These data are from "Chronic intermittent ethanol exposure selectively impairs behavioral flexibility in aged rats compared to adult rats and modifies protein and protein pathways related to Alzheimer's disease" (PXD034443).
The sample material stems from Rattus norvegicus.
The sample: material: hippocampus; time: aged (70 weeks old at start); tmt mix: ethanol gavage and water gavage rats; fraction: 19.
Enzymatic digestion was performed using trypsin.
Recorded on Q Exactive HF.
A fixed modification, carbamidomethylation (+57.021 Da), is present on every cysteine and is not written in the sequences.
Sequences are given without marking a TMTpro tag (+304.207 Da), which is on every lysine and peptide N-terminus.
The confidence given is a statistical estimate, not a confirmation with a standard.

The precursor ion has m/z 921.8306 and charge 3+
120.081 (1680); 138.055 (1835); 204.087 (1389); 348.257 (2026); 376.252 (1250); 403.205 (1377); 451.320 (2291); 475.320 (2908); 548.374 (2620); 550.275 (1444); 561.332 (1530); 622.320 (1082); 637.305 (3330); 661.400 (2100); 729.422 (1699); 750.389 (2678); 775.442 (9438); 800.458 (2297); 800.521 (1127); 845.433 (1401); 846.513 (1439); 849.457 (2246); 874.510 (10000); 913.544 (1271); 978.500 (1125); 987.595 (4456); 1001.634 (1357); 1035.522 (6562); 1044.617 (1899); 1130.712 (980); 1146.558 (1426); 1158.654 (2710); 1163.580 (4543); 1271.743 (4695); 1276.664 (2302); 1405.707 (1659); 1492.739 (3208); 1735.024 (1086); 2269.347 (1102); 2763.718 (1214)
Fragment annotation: 403.21 -> y4, 550.28 -> y5 +F, 637.31 -> y6 +S, 750.39 -> y7 +L, 849.46 -> y8 +V, 978.50 -> y9 +E, 1035.52 -> y10 +G, 1163.58 -> y11 +Q, 1276.66 -> y12 +I, 1405.71 -> y13 +E, 1492.74 -> y14 +S, 376.25 -> b1 +A, 475.32 -> b2 +V, 661.40 -> b3 +W, 775.44 -> b4 +N, 874.51 -> b5 +V, 987.60 -> b6 +L, 1044.62 -> b7 +G, 1158.65 -> b8 +N, 1271.74 -> b9 +L, 1146.56 -> y11-NH3, 348.26 -> a1, 846.51 -> a5, 120.08 -> imm F
Peptide call: AVWNVLGNLSEIQGEVLSFGGNR (confidence 0.99)
Formula: C117[13C]7H196N32[15N]2O37; Intensity explained: 76%; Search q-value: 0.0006; Protein: BAG family molecular chaperone regulator 5 (Bag5, Q5QJC9); Precursor neutral mass: 2762.470 Da; Stretches of unproven order: G20-R23